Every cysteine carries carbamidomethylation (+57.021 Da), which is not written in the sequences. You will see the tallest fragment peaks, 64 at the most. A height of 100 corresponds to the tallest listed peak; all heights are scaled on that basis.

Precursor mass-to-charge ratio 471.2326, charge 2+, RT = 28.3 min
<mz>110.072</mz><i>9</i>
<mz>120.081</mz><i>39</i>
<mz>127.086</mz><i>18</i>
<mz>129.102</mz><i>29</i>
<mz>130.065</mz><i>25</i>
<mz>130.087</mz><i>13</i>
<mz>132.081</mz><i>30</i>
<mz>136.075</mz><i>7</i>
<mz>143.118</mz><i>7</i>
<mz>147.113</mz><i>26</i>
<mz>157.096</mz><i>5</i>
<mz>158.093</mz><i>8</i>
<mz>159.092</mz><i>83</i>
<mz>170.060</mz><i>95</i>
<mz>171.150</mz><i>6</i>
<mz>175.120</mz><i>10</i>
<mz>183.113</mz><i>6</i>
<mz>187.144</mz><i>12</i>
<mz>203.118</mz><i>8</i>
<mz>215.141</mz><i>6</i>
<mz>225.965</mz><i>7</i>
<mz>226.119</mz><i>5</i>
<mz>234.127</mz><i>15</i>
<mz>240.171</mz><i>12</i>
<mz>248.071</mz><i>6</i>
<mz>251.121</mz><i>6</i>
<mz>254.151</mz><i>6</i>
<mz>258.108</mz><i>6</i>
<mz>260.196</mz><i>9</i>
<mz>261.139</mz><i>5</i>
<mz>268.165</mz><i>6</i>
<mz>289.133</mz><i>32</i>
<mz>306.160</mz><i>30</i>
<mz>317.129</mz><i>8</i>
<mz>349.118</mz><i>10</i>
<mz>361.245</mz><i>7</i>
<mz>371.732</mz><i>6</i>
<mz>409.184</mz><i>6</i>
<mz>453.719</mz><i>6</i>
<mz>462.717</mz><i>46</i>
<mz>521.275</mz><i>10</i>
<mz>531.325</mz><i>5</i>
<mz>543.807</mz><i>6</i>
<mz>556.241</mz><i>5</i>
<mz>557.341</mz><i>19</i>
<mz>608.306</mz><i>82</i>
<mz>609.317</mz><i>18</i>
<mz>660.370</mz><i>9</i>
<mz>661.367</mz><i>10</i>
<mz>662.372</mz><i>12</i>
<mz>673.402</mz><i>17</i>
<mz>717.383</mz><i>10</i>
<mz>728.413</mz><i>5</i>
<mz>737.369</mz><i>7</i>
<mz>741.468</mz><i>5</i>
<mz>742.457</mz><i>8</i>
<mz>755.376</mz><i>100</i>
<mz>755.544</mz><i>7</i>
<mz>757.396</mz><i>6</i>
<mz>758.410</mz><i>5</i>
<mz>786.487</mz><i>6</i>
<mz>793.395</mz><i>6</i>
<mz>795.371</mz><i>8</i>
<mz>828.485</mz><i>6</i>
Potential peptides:
1) WFSCTLK - 0.99
Precursor error: +3.2 ppm | Share of listed intensity explained: 48% | Bond coverage: 6 of 6 | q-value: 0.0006 | Precursor neutral mass: 940.451 Da | Order taken from the database: none
Fragment assignments: imm(F) (120.081) | y1-H2O+ (129.102) | y1-NH3+ (130.087) | y1+ (147.113) | imm(W) (159.092) | int(SC) (248.071) | y2+ (260.196) | y4++ (261.139) | a2+ (306.160) | int(SCT) (349.118) | y3+ (361.245) | precursor-NH3++ (462.717) | y4+ (521.275) | y5+ (608.306) | y6-H2O+ (737.369) | y6+ (755.376)

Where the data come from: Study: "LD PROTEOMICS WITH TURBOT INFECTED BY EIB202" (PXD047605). Organism: Scophthalmus maximus. Conditions of this sample: material: liver lipid droplets; time: 48 hours post-injection; treatment: PBS injection (control). Digestion was done with trypsin. How were the spectra acquired? On Q Exactive HF, using HCD.